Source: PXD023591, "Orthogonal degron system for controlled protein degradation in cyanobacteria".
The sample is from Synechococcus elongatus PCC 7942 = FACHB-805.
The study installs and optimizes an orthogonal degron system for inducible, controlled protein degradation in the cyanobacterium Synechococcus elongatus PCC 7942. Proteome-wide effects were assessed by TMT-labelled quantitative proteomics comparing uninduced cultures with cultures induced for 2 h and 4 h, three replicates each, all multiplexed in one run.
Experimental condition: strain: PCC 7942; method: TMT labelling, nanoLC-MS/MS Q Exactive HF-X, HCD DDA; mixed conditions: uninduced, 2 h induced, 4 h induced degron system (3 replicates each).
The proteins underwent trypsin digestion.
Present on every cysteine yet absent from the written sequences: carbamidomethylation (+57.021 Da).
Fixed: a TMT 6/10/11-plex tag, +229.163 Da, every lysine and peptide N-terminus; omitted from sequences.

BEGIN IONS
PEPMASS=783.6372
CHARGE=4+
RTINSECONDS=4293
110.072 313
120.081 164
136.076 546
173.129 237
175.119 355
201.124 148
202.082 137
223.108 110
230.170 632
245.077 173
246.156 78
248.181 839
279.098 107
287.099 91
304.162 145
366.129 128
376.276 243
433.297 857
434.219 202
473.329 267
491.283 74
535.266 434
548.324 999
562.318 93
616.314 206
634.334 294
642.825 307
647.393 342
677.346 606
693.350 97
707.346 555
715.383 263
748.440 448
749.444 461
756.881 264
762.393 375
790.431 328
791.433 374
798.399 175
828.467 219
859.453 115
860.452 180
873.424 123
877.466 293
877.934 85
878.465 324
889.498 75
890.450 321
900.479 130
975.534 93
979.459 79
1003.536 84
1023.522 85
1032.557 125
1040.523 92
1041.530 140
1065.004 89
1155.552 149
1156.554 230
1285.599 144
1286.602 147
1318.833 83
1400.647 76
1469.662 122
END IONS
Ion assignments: y1 (175.119), y2 (246.156), y4 (434.219), y5 (535.266), y6 (634.334), y7 (762.393), y8 (890.450), y9 (1003.536), b4 (616.314), b5 (715.383), b6 (828.467), b7 (975.534), b8 (1032.557), b10 2+ (642.825), b11 2+ (707.346), b12 2+ (756.881), b19 2+ (1065.004), y8-NH3 (873.424), b13-H2O 2+ (798.399), internal GND (287.099), immonium H (110.072), immonium F (120.081), intact tag (230.170)
Assignment: AAEDVIFGHDEVTTGAGNDLQQVTGMAR, 99%
Modifications: only the fixed ones; Molecular formula: C129[13C]4H212N37[15N]O47S; Theoretical neutral mass: 3130.5192 Da; Precursor mass error: +0.1 ppm; Bonds covered: 16 of 27; Source protein: ATP-dependent zinc metalloprotease FtsH (ftsH, Q31PP7); Position in protein: 495-522; Protein's organism: Synechococcus elongatus; Precursor neutral mass: 3130.520 Da